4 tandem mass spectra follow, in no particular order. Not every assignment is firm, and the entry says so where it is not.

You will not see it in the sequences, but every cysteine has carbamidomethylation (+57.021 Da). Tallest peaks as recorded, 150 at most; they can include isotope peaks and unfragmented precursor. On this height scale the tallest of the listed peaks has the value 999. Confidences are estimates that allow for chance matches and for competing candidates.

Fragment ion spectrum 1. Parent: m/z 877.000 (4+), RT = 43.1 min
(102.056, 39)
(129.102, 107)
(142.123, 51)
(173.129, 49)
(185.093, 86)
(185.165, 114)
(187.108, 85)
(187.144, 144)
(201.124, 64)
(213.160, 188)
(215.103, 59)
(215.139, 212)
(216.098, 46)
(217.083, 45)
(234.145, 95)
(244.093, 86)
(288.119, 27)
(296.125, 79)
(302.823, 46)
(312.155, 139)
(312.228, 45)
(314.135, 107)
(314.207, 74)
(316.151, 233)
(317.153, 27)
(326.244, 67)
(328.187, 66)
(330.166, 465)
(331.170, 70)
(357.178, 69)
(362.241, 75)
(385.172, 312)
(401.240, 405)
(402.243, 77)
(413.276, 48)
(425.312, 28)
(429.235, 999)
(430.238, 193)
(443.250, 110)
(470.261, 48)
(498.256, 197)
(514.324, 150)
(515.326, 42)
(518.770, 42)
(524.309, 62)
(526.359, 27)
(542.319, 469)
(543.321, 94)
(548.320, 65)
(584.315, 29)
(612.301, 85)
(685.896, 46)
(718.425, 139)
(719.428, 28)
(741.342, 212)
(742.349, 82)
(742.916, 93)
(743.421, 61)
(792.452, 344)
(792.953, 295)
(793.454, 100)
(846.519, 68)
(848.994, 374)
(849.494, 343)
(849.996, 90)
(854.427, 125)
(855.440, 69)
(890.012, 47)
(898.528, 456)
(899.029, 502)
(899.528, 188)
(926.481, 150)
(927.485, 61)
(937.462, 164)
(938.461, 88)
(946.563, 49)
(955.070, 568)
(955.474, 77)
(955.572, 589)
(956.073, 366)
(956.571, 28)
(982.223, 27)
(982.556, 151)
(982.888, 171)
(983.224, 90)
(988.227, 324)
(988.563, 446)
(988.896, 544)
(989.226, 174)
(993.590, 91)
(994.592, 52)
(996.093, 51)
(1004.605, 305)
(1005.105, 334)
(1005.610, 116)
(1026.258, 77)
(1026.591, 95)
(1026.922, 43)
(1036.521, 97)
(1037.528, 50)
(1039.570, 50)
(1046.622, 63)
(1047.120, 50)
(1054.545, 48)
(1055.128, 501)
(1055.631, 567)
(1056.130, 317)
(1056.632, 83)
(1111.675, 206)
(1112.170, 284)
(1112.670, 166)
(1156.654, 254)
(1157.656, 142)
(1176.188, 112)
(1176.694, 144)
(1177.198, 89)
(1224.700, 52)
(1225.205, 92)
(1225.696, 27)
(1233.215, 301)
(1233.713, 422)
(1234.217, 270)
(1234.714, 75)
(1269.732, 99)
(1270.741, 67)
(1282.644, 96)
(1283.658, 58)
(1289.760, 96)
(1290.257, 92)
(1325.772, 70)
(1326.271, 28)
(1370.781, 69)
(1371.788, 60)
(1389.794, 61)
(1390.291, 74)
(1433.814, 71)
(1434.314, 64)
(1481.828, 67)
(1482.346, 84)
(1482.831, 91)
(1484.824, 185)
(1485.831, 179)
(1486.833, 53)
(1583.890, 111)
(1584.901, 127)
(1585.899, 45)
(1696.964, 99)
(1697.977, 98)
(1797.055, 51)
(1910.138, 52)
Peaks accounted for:
- y2+, 234.145
- y3+, 362.241
- y4+, 548.320
- y6+, 718.425
- y7+, 846.519
- y8+, 993.590
- y9+, 1156.654
- y10+, 1269.732
- y11+, 1370.781
- y11++, 685.896
- y12+, 1484.824
- y12++, 742.916
- y13+, 1583.890
- y13++, 792.452
- y14++, 848.994
- y15++, 898.528
- y16++, 955.070
- y17++, 1004.605
- y18++, 1055.128
- y19++, 1111.675
- y20++, 1176.188
- y21++, 1233.215
- y22++, 1289.760
- y24++, 1389.794
- y26++, 1481.828
- y26+++, 988.227
- b2+, 215.139
- b3+, 330.166
- b4+, 429.235
- b5+, 542.319
- b9+, 926.481
- b10+, 1039.570
- b12+, 1282.644
- y1-H2O+, 129.102
- y15-NH3++, 890.012
- y16-NH3++, 946.563
- y17-NH3++, 996.093
- y18-NH3++, 1046.622
- y21-NH3++, 1224.700
- b3-H2O+, 312.155
- b5-H2O+, 524.309
- a2+, 187.144
- a4+, 401.240
- a5+, 514.324
- int(TV-CO), 173.129
- int(PS), 185.093
- int(VI-CO), 185.165
- int(DV-CO), 187.108
- int(TV), 201.124
- int(VI), 213.160
- int(DV), 215.103
- int(NT), 216.098
- int(TD), 217.083
- int(NE), 244.093
- int(SEA), 288.119
- int(PSE-H2O), 296.125
- int(VLV), 312.228
- int(PSE), 314.135
- int(LTV), 314.207
- int(TDV), 316.151
- int(LVL), 326.244
- int(DVI), 328.187
- int(INE), 357.178
- int(PSEA), 385.172
- int(TVLV), 413.276
- int(VLVL), 425.312
- int(ELTV), 443.250
- int(INEL), 470.261
- int(PSEAI), 498.256
- int(PSEAIN), 612.301
- imm. E, 102.056
- int(TDV) iso1, 317.153
- b3+ iso1, 331.170
- a4+ iso1, 402.243
- b4+ iso1, 430.238
- a5+ iso1, 515.326
- b5+ iso1, 543.321
- y6+ iso1, 719.428
- y12++ iso1, 743.421
- y13++ iso1, 792.953
- y13++ iso2, 793.454
- y14++ iso1, 849.494
- y14++ iso2, 849.996
- y15++ iso1, 899.029
- y15++ iso2, 899.528
- b9+ iso1, 927.485
- y16++ iso1, 955.572
- y16++ iso2, 956.073
- y16++ iso3, 956.571
- y26+++ iso1, 988.563
- y26+++ iso2, 988.896
- y26+++ iso3, 989.226
- y8+ iso1, 994.592
- y17++ iso1, 1005.105
- y17++ iso2, 1005.610
- y18-NH3++ iso1, 1047.120
- y18++ iso1, 1055.631
- y18++ iso2, 1056.130
- y18++ iso3, 1056.632
- y19++ iso1, 1112.170
- y19++ iso2, 1112.670
- y9+ iso1, 1157.656
- y20++ iso1, 1176.694
- y20++ iso2, 1177.198
- y21-NH3++ iso1, 1225.205
- y21++ iso1, 1233.713
- y21++ iso2, 1234.217
- y21++ iso3, 1234.714
- y10+ iso1, 1270.741
- b12+ iso1, 1283.658
- y22++ iso1, 1290.257
- y11+ iso1, 1371.788
- y24++ iso1, 1390.291
- y12+ iso1, 1485.831
- y12+ iso2, 1486.833
- y13+ iso1, 1584.901
- y13+ iso2, 1585.899
ID: ITDVIPSEAINELTVLVLVNTIYFKGLWKSK at M+1 (90%)
Species: Homo sapiens
Residues whose order the peaks leave open: I1-T2, P6-S7, E8-A9, G26-L27, S30-K31

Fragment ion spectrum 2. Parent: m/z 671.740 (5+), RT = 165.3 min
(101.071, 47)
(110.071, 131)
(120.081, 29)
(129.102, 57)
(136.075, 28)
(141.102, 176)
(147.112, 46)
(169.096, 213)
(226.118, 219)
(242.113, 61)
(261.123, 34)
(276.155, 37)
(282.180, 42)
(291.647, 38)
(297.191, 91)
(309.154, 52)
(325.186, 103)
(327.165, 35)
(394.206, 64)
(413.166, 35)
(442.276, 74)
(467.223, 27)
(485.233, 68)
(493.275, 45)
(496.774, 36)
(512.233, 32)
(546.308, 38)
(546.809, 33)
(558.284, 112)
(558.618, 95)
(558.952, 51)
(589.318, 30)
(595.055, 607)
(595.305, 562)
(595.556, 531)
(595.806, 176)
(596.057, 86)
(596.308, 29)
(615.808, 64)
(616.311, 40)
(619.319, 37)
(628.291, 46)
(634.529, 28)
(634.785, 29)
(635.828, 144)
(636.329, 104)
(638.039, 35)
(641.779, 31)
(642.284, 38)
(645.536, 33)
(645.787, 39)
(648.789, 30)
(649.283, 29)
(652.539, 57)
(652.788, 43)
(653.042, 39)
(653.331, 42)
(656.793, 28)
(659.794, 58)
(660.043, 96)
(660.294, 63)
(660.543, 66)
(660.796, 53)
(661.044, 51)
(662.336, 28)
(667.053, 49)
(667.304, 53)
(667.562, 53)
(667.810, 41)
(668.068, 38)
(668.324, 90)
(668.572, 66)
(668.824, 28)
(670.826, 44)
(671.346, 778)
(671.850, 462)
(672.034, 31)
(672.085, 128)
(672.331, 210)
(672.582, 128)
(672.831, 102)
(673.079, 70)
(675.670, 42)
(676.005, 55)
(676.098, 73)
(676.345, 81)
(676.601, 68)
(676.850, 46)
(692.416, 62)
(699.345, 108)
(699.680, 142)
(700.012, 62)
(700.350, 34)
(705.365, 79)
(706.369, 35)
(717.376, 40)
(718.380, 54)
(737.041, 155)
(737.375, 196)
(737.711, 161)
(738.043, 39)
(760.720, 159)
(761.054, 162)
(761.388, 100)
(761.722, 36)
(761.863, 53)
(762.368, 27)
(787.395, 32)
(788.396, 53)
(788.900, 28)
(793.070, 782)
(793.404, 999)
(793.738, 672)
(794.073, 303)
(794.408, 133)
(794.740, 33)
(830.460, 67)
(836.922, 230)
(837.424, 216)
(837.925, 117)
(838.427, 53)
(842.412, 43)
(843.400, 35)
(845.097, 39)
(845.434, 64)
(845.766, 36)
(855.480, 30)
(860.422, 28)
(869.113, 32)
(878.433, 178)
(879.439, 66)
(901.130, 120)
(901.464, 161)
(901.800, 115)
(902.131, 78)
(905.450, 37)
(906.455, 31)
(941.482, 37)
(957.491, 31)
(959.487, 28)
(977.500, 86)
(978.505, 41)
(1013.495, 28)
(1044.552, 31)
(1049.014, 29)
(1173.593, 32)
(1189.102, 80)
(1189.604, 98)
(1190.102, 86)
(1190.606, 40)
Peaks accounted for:
- y4+, 442.276
- y6+, 692.416
- y7+, 855.480
- y8++, 496.774
- y9++, 546.308
- y13++, 788.396
- y14++, 836.922
- y14+++, 558.284
- y15++, 905.450
- y17+++, 675.670
- y18+++, 699.345
- y19+++, 737.041
- y20+++, 760.720
- y21++, 1189.102
- y21+++, 793.070
- y23+++, 845.097
- y25+++, 901.130
- b5+, 485.233
- b10+, 878.433
- b11+, 977.500
- b3-H2O+, 242.113
- b5-H2O+, 467.223
- b10-H2O+, 860.422
- b11-H2O+, 959.487
- int(PAG), 226.118
- int(PAL), 282.180
- int(TPQ-H2O), 309.154
- int(PAGV), 325.186
- int(TPQ), 327.165
- int(PQPA), 394.206
- int(PAPAGV), 493.275
- imm. Q, 101.071
- imm. H, 110.071
- imm. Y, 136.075
- y9++ iso1, 546.809
- y14+++ iso1, 558.618
- y14+++ iso2, 558.952
- y17+++ iso1, 676.005
- y17+++ iso2, 676.345
- y18+++ iso1, 699.680
- y18+++ iso2, 700.012
- y18+++ iso3, 700.350
- y19+++ iso1, 737.375
- y19+++ iso2, 737.711
- y19+++ iso3, 738.043
- y20+++ iso1, 761.054
- y20+++ iso2, 761.388
- y20+++ iso3, 761.722
- y13++ iso1, 788.900
- y21+++ iso1, 793.404
- y21+++ iso2, 793.738
- y21+++ iso3, 794.073
- y14++ iso1, 837.424
- y14++ iso2, 837.925
- y14++ iso3, 838.427
- y23+++ iso1, 845.434
- y23+++ iso2, 845.766
- b10+ iso1, 879.439
- y25+++ iso1, 901.464
- y25+++ iso2, 901.800
- y25+++ iso3, 902.131
- b11+ iso1, 978.505
- y21++ iso1, 1189.604
- y21++ iso2, 1190.102
- y21++ iso3, 1190.606
ID: ASTPQPAPAGVPALASQHPPEEEVHYHLPVAR at M+1 (65%); else ASTPQPAPAGVPALASQ(deam)HPPEEEVHYHLPVAR (20%)
Species: Homo sapiens

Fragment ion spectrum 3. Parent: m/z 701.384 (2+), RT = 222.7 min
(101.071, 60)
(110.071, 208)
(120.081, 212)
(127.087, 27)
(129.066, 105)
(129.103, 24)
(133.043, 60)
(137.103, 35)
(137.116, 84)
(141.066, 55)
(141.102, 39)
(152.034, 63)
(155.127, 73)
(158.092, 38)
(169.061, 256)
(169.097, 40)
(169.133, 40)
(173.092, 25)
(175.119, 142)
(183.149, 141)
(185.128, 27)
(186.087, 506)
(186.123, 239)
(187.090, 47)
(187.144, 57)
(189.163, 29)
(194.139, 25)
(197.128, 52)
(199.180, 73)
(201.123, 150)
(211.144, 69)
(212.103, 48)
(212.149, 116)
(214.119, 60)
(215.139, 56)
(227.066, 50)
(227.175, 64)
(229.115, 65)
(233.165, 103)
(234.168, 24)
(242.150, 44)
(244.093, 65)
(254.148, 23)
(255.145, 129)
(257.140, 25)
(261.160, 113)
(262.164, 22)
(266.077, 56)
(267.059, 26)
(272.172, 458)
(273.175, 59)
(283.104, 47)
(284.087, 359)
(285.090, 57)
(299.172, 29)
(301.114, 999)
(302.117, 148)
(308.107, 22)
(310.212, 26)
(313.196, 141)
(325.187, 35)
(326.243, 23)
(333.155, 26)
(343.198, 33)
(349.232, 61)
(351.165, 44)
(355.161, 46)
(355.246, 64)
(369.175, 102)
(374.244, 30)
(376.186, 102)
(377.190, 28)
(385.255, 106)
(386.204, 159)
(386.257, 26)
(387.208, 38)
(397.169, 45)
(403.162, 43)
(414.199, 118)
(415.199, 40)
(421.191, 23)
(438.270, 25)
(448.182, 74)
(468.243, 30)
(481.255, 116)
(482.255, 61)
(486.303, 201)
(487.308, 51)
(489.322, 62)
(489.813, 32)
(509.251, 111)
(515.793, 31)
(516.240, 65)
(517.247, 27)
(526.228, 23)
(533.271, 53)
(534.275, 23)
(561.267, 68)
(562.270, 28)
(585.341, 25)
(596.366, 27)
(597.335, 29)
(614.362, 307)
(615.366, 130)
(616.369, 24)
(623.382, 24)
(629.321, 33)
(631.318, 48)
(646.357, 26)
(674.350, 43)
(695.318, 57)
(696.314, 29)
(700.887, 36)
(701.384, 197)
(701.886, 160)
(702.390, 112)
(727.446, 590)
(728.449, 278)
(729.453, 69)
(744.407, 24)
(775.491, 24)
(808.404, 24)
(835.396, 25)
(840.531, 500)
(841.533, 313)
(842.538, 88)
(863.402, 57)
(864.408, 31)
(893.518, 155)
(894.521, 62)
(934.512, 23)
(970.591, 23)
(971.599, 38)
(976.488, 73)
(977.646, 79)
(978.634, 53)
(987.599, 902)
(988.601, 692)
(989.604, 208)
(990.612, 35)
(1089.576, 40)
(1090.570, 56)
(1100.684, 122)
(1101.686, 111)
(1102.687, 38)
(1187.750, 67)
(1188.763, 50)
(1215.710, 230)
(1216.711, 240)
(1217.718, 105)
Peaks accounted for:
- y1+, 175.119
- y2+, 272.172
- y3+, 385.255
- y4+, 486.303
- y5+, 614.362
- y6+, 727.446
- y7+, 840.531
- y8+, 987.599
- y9+, 1100.684
- y10+, 1215.710
- b2+, 186.087
- b3+, 301.114
- b4+, 414.199
- b5+, 561.267
- b6+, 674.350
- y2-NH3+, 255.145
- y5-NH3+, 597.335
- b2-NH3+, 169.061
- b3-H2O+, 283.104
- b3-NH3+, 284.087
- b4-NH3+, 397.169
- a2+, 158.092
- a4+, 386.204
- a5+, 533.271
- a6+, 646.357
- int(IP-CO), 183.149
- int(TI-CO), 187.144
- int(TI-H2O), 197.128
- int(II-CO), 199.180
- int(IP), 211.144
- int(TI), 215.139
- int(II), 227.175
- int(IF-CO), 233.165
- int(IQ), 242.150
- int(QD), 244.093
- int(IF), 261.160
- int(IQT-H2O), 325.187
- int(IQT), 343.198
- int(IFI), 374.244
- int(DIF), 376.186
- imm. Q, 101.071
- imm. F, 120.081
- b2+ iso1, 187.090
- int(IF-CO) iso1, 234.168
- int(IF) iso1, 262.164
- y2+ iso1, 273.175
- b3-NH3+ iso1, 285.090
- b3+ iso1, 302.117
- int(DIF) iso1, 377.190
- y3+ iso1, 386.257
- a4+ iso1, 387.208
- b4+ iso1, 415.199
- y4+ iso1, 487.308
- a5+ iso1, 534.275
- b5+ iso1, 562.270
- y5+ iso1, 615.366
- y5+ iso2, 616.369
- y6+ iso1, 728.449
- y6+ iso2, 729.453
- y7+ iso1, 841.533
- y7+ iso2, 842.538
- y8+ iso1, 988.601
- y8+ iso2, 989.604
- y8+ iso3, 990.612
- y9+ iso1, 1101.686
- y9+ iso2, 1102.687
- y10+ iso1, 1216.711
- y10+ iso2, 1217.718
ID: GQDIFIIQTIPR at M+1 (90%)
Species: Homo sapiens
Residues whose order the peaks leave open: G1-Q2

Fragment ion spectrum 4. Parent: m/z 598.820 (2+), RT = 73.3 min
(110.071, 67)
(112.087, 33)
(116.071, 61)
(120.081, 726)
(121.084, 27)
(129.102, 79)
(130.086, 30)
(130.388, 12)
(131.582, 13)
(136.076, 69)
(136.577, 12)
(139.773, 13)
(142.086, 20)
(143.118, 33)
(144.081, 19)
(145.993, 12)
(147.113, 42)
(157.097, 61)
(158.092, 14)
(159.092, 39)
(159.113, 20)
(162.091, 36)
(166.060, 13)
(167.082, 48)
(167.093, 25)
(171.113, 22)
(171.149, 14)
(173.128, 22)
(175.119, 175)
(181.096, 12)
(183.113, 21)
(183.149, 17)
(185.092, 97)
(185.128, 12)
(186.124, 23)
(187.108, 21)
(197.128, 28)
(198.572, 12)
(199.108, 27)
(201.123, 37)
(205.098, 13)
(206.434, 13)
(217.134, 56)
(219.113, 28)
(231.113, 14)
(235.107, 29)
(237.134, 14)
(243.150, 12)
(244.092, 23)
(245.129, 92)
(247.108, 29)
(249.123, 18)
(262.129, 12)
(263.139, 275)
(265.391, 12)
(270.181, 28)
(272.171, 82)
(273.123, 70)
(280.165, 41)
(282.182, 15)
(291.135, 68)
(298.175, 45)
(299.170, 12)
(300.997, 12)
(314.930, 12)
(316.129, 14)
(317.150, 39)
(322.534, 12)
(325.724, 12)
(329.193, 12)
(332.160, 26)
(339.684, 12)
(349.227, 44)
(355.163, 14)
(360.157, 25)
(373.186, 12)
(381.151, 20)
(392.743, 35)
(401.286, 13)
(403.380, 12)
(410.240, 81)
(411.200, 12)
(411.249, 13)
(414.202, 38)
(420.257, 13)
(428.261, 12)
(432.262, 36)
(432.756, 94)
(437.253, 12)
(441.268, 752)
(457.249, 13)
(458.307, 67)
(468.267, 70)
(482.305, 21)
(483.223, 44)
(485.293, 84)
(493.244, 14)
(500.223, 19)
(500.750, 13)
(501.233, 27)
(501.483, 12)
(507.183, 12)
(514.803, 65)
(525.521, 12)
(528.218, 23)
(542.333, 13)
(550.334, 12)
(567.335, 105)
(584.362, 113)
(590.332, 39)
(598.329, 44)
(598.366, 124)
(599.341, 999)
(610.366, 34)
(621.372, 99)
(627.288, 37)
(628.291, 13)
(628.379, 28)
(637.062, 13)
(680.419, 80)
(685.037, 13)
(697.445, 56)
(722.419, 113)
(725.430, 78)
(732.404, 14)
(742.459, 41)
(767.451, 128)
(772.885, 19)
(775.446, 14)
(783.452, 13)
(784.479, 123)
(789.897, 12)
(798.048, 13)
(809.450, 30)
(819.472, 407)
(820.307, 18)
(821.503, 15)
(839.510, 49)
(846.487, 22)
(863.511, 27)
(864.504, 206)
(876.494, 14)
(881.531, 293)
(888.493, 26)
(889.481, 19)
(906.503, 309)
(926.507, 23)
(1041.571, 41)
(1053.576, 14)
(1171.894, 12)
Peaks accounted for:
- y1+, 175.119
- y3+, 401.286
- y4+, 458.307
- y5+, 621.372
- y6+, 722.419
- y7+, 819.472
- y7++, 410.240
- y8+, 906.503
- y9+, 1053.576
- b2+, 291.135
- y1-NH3+, 158.092
- y8-H2O+, 888.493
- y8-NH3+, 889.481
- b2-H2O+, 273.123
- b3-H2O+, 360.157
- a1+, 116.071
- a2+, 263.139
- int(FSP), 332.160
- imm. R-NH3, 112.087
- imm. F, 120.081
- imm. Y, 136.076
- imm. F iso1, 121.084
ID: (ac)-TFSPTYGLLR (99%)
Species: Homo sapiens
Residues whose order the peaks leave open: none

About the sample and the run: Sample organism: Homo sapiens. Digestion of the proteins employed trypsin. The technique used to fragment the peptides was HCD.